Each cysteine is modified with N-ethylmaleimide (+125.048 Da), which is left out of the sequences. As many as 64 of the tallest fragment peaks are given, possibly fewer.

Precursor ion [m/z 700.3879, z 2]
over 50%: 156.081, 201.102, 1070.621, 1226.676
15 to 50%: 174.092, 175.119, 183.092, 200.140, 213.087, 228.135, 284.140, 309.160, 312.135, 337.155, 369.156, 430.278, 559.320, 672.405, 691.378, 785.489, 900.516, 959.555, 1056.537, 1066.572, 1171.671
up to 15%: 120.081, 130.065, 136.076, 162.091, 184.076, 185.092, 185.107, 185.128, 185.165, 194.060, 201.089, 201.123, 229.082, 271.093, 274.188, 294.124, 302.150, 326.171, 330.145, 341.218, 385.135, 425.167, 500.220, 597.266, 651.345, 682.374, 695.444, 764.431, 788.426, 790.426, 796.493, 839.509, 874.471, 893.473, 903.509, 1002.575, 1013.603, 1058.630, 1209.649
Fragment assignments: [(175.119, "y1 +R"), (274.188, "y2 +V"), (430.278, "y4 +GV"), (559.320, "y5 +E"), (672.405, "y6 +I"), (785.489, "y7 +L"), (900.516, "y8 +D"), (1013.603, "y9 +L"), (1070.621, "y10 +G"), (1171.671, "y11 +T"), (330.145, "b2 +[Acetyl]-WT"), (312.135, "b2-H2O"), (369.156, "b3-H2O"), (597.266, "b5-H2O"), (201.102, "a1"), (302.150, "a2"), (691.378, "p-H2O++")]
Sequence: [Acetyl]-WTGLDLIEGVVR, probability 85%
PTMs: acetylation on the N-terminus
Elemental formula: C64H102N16O19
Calculated monoisotopic mass: 1398.7507 Da
Precursor error: +7.5 ppm
Cleavages seen: 10 of 11
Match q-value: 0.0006
Source protein: T-complex protein 1 subunit alpha (CCT1, P12613)
Location: 488-499

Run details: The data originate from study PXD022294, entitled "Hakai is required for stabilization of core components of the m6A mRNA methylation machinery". The sample is from Drosophila melanogaster. Peptides were produced with trypsin as the protease. MS instrument: Q Exactive Plus | fragmentation: HCD.